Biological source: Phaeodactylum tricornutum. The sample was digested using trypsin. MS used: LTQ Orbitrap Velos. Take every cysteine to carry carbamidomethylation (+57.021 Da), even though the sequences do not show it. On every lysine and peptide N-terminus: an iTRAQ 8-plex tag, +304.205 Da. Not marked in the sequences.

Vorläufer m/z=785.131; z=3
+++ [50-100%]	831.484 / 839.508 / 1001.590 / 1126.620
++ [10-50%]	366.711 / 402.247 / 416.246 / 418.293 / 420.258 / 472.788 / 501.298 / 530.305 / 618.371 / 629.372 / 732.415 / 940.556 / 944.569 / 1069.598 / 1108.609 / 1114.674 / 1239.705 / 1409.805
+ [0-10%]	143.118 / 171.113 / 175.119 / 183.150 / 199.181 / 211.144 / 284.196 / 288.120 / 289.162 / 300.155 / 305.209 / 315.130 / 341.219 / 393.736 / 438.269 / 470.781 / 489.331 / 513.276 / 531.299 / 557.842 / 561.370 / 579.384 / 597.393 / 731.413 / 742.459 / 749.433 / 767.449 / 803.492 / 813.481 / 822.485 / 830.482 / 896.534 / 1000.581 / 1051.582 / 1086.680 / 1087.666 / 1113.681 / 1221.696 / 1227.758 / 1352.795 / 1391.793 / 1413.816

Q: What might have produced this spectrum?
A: IAENVLGLIGQ[+0.9840]TPLVQLNR (prob. 99%)

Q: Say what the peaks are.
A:
175.119 → y1
289.162 → y2
402.247 → y3
530.305 → y4
629.372 → y5
742.459 → y6
839.508 → y7
420.258 → y7++
940.556 → y8
470.781 → y8++
1069.598 → y9
1126.620 → y10
1239.705 → y11
1352.795 → y12
1409.805 → y13
418.293 → b1
489.331 → b2
618.371 → b3
732.415 → b4
831.484 → b5
944.569 → b6
1001.590 → b7
1114.674 → b8
1227.758 → b9
1413.816 → b11
513.276 → y4-NH3
822.485 → y7-NH3
1051.582 → y9-H2O
1108.609 → y10-H2O
1221.696 → y11-H2O
1391.793 → y13-H2O
813.481 → b5-H2O
803.492 → a5
1086.680 → a8
143.118 → int. LG-CO
171.113 → int. LG
183.150 → int. PL-CO
211.144 → int. PL
284.196 → int. LGL
288.120 → int. GQ[+0.9840]T
300.155 → int. IGQ[+0.9840]
315.130 → int. AEN
341.219 → int. LVQ
438.269 → int. PLVQ